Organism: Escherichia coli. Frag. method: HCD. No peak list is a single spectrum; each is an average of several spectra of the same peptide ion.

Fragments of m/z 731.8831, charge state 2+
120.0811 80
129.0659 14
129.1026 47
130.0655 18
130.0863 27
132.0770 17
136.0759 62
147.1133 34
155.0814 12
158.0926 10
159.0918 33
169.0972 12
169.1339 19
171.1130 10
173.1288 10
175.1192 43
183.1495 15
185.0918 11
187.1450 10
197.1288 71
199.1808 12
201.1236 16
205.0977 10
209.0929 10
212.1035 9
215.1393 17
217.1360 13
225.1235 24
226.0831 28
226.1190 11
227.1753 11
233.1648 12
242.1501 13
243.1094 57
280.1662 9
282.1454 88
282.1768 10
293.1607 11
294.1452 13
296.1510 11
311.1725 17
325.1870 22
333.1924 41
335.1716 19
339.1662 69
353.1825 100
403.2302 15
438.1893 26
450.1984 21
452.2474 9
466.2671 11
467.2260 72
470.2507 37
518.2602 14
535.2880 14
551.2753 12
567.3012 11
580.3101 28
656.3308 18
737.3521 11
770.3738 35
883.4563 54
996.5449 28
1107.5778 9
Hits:
1) Q(pyro)INQLLNWHWK (almost certain)
PTMs: cyclisation to pyroglutamate on Q1
Formula: C70H99N19O16
Calculated monoisotopic mass: 1461.7517 Da
Matched intensity: 44%
Protein: Ribonuclease D (rnd, P09155)
Protein positions: 333-343
Order not fixed by the main ion series: Q1-I2
Annotation: 147.1133 [y1] | 333.1924 [y2] | 470.2507 [y3] | 656.3308 [y4] | 770.3738 [y5] | 883.4563 [y6] | 996.5449 [y7] | 225.1235 [b2] | 339.1662 [b3] | 467.2260 [b4] | 580.3101 [b5] | 129.1026 [y1-H2O] | 130.0863 [y1-NH3] | 452.2474 [y3-H2O] | 1107.5778 [y8-NH3] | 450.1984 [b4-NH3] | 197.1288 [a2] | 311.1725 [a3] | 438.1893 [int NWH] | 551.2753 [int LNWH] | 159.0918 [immonium W]